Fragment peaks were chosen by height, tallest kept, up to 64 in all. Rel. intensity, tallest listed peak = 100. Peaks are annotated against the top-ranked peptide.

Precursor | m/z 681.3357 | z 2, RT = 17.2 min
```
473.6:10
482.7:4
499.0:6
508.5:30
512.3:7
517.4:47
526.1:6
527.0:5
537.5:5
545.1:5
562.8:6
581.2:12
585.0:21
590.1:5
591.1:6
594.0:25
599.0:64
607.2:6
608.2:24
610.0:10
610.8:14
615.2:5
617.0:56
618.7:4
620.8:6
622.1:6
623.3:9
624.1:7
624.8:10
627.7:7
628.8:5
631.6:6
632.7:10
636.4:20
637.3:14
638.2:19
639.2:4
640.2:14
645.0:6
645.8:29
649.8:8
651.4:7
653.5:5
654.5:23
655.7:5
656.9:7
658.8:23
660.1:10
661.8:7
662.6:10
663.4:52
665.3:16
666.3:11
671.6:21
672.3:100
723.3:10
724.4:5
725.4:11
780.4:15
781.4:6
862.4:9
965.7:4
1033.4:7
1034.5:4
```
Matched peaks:
y5+	581.2
y6+	638.2
y6+ M+1	639.2
prec-H2O++	672.3
y7+	725.4
y8+	862.4
Assignment: (cam)-ASQRHSGPSSYK
Posterior probability: 15%
Could also be: ASQRH(cam)SGPSSYK, 10%
The doubt is over which residue is modified.
Measured neutral mass: 1360.657 Da

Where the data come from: This one is from Mus musculus. Proteins were cut into peptides with trypsin. Setup: LTQ Orbitrap Elite, CID. Fragments were measured at unit resolution, so match them within 0.5 m/z.